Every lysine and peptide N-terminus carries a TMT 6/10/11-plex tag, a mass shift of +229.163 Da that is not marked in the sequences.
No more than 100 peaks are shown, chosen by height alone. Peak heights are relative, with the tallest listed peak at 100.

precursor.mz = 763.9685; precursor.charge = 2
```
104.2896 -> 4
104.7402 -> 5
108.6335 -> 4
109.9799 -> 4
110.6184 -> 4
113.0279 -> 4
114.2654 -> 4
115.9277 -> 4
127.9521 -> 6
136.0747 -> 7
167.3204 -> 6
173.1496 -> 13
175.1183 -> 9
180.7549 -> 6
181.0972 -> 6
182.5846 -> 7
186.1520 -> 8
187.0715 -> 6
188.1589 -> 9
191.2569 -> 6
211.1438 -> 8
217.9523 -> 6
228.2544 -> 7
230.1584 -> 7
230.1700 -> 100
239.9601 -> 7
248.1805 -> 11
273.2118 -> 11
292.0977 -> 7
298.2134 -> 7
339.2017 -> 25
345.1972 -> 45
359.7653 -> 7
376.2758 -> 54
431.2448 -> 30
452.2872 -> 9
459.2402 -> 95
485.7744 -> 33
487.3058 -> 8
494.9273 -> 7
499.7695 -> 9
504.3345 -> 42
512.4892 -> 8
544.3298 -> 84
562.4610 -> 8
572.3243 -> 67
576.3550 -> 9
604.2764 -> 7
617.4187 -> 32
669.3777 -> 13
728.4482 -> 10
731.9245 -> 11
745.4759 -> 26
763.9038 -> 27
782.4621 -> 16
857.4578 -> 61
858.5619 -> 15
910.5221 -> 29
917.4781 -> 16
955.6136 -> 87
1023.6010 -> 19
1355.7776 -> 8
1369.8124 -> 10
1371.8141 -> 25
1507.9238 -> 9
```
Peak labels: 211.1438 internal LP, 230.1700 whole tag, 339.2017 internal PIQ, 345.1972 b1, 376.2758 y1, 431.2448 a2, 452.2872 internal LPIQ, 459.2402 b2, 487.3058 y2-NH3, 504.3345 y2, 544.3298 a3, 572.3243 b3, 617.4187 y3, 669.3777 b4, 728.4482 y4-NH3, 745.4759 y4, 782.4621 b5, 858.5619 y5, 910.5221 b6, 955.6136 y6, 1023.6010 b7
Candidates, best first:
- DNLPIQIQK, probability 99%
Modifications: only the fixed ones
Elemental formula: C63[13C]8H121N15[15N]2O19
Theoretical neutral mass: 1525.9234 Da
Intensity explained: 65%
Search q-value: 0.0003
Taxon: Canis lupus
Neutral mass: 1525.922 Da
Residues the ladder does not order: none

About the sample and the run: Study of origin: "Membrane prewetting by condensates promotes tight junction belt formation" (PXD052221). The sample was sourced from Canis lupus familiaris. The sample: strain: MDCK-II. Digest: trypsin. The data come from Orbitrap Fusion Lumos.